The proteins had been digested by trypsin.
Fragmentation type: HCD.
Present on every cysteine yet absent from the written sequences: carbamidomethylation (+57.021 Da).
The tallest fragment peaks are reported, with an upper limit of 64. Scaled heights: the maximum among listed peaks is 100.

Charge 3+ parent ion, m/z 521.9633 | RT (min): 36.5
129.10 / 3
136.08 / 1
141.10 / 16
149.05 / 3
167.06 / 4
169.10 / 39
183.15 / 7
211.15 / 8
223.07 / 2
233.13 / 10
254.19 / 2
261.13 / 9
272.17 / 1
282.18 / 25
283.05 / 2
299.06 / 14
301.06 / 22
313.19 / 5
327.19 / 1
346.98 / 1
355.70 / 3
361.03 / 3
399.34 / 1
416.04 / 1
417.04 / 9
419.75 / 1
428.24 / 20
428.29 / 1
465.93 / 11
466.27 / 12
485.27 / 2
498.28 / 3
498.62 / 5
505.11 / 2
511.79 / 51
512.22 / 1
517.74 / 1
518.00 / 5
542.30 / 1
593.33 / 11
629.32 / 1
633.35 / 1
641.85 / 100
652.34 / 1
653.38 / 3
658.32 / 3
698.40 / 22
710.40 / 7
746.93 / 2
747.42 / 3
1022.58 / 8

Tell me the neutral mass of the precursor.
1562.868 Da = 3 × (m/z − 1.00728).

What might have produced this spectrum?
{"APLPYPSKGPGNIPR": "high, 99%"}

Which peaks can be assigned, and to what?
[(272.17, "y2"), (653.38, "y6"), (327.19, "y6^2"), (710.40, "y7"), (355.70, "y7^2"), (419.75, "y8^2"), (1022.58, "y10"), (511.79, "y10^2"), (593.33, "y11^2"), (641.85, "y12^2"), (428.24, "y12^3"), (698.40, "y13^2"), (465.93, "y13^3"), (746.93, "y14^2"), (498.28, "y14^3"), (169.10, "b2"), (282.18, "b3"), (542.30, "b5"), (141.10, "a2"), (254.19, "a3"), (183.15, "int PL-CO"), (211.15, "int PL"), (233.13, "int PY-CO"), (261.13, "int PY"), (313.19, "int PSK"), (136.08, "imm Y"), (466.27, "y13^3 M+1"), (498.62, "y14^3 M+1"), (747.42, "y14^2 M+1")]